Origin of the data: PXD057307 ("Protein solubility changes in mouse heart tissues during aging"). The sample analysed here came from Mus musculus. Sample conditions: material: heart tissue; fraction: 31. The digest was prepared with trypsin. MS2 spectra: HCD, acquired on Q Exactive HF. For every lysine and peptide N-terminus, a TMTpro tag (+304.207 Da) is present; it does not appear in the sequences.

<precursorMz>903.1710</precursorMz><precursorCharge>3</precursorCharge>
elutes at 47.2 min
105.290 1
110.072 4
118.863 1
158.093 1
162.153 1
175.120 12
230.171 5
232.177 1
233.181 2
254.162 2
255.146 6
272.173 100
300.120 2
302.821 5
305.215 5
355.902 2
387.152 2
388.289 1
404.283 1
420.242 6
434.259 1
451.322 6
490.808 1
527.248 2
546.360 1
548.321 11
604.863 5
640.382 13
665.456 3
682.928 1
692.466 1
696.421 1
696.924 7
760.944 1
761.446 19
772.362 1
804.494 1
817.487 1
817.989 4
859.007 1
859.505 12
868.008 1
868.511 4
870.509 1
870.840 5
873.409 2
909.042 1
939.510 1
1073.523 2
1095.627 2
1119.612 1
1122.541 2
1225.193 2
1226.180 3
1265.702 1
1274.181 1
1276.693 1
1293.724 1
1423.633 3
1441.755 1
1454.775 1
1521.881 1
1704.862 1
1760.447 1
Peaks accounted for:
y1 +R: 175.120
y2 +P: 272.173
y7: 772.362
y8 +T: 873.409
y10 +TV: 1073.523
b1 +D: 420.242
b3²⁺ +QK: 490.808
b4 +D: 1095.627
b4²⁺: 548.321
b5²⁺ +I: 604.863
b6²⁺ +A: 640.382
b7²⁺ +L: 696.924
b8 +E: 1521.881
b8²⁺: 761.446
b9²⁺ +I: 817.989
b10²⁺ +T: 868.511
y1-NH3: 158.093
y2-H2O: 254.162
y2-NH3: 255.146
b10-H2O²⁺: 859.505
b11-H2O²⁺: 909.042
internal PSD: 300.120
internal SPSD: 387.152
cleaved tag: 305.215
Likeliest peptide: DQKDIALEITVTNSPSDPR
Chance of being right: 0.99
Molecular formula: C104[13C]14H197N27[15N]4O40 | Cleavages seen: 13 of 18 | Observed mass: 2706.491 Da | Order not fixed by the main ion series: Q2-K3, N13-D17